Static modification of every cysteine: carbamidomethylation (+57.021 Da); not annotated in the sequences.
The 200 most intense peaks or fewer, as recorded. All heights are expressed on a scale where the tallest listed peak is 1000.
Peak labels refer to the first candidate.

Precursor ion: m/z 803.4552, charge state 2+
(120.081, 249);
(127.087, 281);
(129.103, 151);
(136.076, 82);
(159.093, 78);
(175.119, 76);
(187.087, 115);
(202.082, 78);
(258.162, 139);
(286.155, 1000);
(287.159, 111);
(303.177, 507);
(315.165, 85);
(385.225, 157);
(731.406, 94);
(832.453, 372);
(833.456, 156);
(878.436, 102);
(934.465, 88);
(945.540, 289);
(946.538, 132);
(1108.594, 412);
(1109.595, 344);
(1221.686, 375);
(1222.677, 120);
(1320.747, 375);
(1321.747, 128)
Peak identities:
| m/z | ion |
|---|---|
| 175.119 | y1 |
| 303.177 | y2 |
| 731.406 | y6 |
| 832.453 | y7 |
| 945.540 | y8 |
| 1108.594 | y9 |
| 1221.686 | y10 |
| 1320.747 | y11 |
| 286.155 | b2 |
| 385.225 | b3 |
| 258.162 | a2 |
| 136.076 | immonium Y |
| 159.093 | immonium W |
| 287.159 | b2 13C |
| 833.456 | y7 13C |
| 946.538 | y8 13C |
| 1109.595 | y9 13C |
| 1321.747 | y11 13C |
Match: VWVLYLTSLLDQR (firm)
PTMs: none
Molecular formula: C76H120N18O20
Bond coverage: 8 of 12
Neutral mass: 1604.896 Da

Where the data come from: The proteins underwent trypsin digestion. Spectra from Q Exactive.